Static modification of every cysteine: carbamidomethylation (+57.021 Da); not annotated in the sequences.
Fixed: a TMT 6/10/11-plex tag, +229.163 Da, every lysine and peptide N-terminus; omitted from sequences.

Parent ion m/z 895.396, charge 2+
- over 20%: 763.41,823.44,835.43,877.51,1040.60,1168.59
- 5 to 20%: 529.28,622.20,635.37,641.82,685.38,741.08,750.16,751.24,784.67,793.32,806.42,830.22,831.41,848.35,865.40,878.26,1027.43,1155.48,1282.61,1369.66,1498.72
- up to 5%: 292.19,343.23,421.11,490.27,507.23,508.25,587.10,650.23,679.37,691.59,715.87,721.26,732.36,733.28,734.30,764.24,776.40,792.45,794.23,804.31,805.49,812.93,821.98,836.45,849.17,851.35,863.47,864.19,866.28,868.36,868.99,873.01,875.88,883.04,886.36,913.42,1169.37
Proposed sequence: NYQQNYQNSESGE [confident]
Modifications: only the fixed ones
Formula: C71[13C]4H109N20[15N]O30
Intensity explained: 44%
Cleavages seen: 9 of 12
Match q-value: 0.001
Protein match: Y-box-binding protein 1 (YBX1, P67809)
Location: 157-169
Taxon: Homo sapiens
Precursor neutral mass: 1788.777 Da
Specificity: one end was not made by the enzyme
Residues whose order the peaks leave open: N1-Y2, S11-E13
What each peak is: 292.19 is y3, 421.11 is y4, 507.23 is b2, 508.25 is y5, 622.20 is y6, 635.37 is b3, 732.36 is y7-H2O, 733.28 is y7-NH3, 750.16 is y7, 751.24 is y7 isotope, 763.41 is b4, 764.24 is b4 isotope, 877.51 is b5, 913.42 is y8, 1027.43 is y9, 1040.60 is b6, 1155.48 is y10, 1168.59 is b7, 1282.61 is b8, 1369.66 is b9, 1498.72 is b10

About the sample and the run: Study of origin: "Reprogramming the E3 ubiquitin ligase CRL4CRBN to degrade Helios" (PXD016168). This one is from Homo sapiens. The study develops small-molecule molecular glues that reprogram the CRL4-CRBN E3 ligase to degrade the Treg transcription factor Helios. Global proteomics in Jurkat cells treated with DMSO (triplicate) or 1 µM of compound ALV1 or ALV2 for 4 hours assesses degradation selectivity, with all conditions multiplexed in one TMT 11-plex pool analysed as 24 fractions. Recorded for this sample: run type: fraction series; strain: Jurkat; material: cells; health: T-cell acute lymphoblastic leukemia cell line; time: 4 hours; tmt channels: vehicle (DMSO) x3, ALV1 1 µM, ALV2 1 µM; fraction: 22. Proteolytic enzyme: trypsin. Acquisition: CID on Orbitrap Fusion Lumos. Fragment tolerance: 0.5 m/z.